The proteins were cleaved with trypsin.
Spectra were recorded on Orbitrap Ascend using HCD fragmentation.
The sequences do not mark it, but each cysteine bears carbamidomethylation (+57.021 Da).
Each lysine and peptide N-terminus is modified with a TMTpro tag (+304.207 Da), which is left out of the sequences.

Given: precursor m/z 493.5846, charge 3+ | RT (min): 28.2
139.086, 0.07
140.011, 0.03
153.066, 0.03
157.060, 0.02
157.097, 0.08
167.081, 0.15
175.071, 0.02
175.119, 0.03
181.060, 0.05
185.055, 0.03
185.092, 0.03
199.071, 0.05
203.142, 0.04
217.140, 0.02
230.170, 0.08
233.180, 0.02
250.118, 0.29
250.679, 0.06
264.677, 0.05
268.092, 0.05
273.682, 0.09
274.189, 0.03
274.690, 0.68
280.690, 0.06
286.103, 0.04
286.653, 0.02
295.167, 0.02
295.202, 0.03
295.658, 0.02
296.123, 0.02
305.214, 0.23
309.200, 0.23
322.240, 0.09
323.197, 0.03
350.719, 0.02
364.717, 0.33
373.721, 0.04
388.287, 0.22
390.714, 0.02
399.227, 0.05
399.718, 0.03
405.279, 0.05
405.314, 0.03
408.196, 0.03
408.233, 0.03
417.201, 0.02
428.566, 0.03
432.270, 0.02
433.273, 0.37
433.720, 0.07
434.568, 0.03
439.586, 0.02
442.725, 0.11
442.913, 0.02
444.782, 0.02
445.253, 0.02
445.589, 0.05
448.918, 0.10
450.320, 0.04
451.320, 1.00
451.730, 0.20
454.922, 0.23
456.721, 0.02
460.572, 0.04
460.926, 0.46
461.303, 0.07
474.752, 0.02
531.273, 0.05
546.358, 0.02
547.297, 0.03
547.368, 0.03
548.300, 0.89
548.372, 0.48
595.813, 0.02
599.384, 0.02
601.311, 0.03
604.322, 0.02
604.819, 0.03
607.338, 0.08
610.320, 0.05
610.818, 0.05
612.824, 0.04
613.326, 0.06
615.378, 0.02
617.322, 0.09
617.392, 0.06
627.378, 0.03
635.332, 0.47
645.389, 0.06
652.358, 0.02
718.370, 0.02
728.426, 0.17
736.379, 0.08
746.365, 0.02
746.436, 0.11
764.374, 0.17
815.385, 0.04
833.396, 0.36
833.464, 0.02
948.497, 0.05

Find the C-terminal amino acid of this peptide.
That is lysine (K).

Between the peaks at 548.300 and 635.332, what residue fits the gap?
The match is serine (S): gap 87.032, residue mass 87.032.

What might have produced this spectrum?
QDSES(+79.97)PK (99%)

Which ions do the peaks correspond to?
274.690 (y2(2+)); 305.214 (whole tag); 309.200 (y3-H3PO4(2+)); 373.721 (y4-H3PO4(2+)); 405.279 (a1); 433.273 (b1); 451.320 (y1); 460.926 (prec-H3PO4(3+)); 474.752 (y6-H3PO4(2+)); 531.273 (b2-NH3); 548.300 (b2); 548.372 (y2); 607.338 (a3); 617.322 (b3-H2O); 617.392 (y3-H3PO4); 635.332 (b3); 736.379 (a4); 746.365 (b4-H2O); 746.436 (y4-H3PO4); 764.374 (b4); 833.396 (b5-H3PO4); 833.464 (y5-H3PO4); 948.497 (y6-H3PO4)

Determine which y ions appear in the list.
y1 and y2.